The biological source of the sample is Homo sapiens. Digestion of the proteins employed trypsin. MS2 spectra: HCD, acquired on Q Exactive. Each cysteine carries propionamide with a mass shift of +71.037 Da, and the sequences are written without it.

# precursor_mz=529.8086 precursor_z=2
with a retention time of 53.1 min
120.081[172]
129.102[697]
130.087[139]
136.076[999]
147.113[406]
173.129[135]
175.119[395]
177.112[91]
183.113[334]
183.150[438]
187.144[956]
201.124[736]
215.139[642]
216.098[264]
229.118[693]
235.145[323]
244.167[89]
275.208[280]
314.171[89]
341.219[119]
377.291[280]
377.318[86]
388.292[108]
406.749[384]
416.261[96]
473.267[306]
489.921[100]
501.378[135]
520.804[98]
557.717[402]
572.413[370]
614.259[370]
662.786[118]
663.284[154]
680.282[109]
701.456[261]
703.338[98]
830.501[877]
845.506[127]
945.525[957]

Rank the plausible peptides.
LDEEALLKK
ID confidence: 0.99

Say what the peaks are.
129.102 y1-H2O, 130.087 y1-NH3, 147.113 y1, 201.124 a2, 229.118 b2, 275.208 y2, 314.171 internal-EAL, 388.292 y3, 406.749 y7-H2O++, 473.267 y8++, 501.378 y4, 520.804 precursor-H2O++, 572.413 y5, 701.456 y6, 830.501 y7, 945.525 y8

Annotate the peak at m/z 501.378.
m/z 501.378 is y4: the last 4 residues (LLKK), charge 1+.

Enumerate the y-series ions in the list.
y1, y2, y3, y4, y5, y6, y7 and y8.

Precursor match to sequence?
theoretical_mz=529.8082; error=+0.7 ppm.